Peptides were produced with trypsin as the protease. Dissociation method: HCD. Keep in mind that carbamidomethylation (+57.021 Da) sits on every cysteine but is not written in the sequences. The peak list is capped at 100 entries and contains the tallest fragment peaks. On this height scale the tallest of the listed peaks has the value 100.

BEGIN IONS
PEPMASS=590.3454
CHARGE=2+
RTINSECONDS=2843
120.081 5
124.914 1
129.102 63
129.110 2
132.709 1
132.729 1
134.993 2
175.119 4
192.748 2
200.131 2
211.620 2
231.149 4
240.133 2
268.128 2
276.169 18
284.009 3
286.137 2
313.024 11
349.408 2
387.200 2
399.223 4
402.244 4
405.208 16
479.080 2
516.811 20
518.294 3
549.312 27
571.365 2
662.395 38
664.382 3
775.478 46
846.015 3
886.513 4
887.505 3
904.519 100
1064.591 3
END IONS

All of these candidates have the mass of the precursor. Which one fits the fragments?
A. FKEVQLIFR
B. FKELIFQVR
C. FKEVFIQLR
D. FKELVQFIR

FKELIFQVR, choice B. Ion types: b and y; matched: 6 for A, 10 for B, 6 for C and 8 for D.

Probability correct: 99%
Fragment annotation: y1 = 175.119, y3 = 402.244, y4 = 549.312, y5 = 662.395, y6 = 775.478, y7 = 904.519, y8^2+ = 516.811, b2 = 276.169, b3 = 405.208, b4 = 518.294, y7-H2O = 886.513, b3-H2O = 387.200, immonium F = 120.081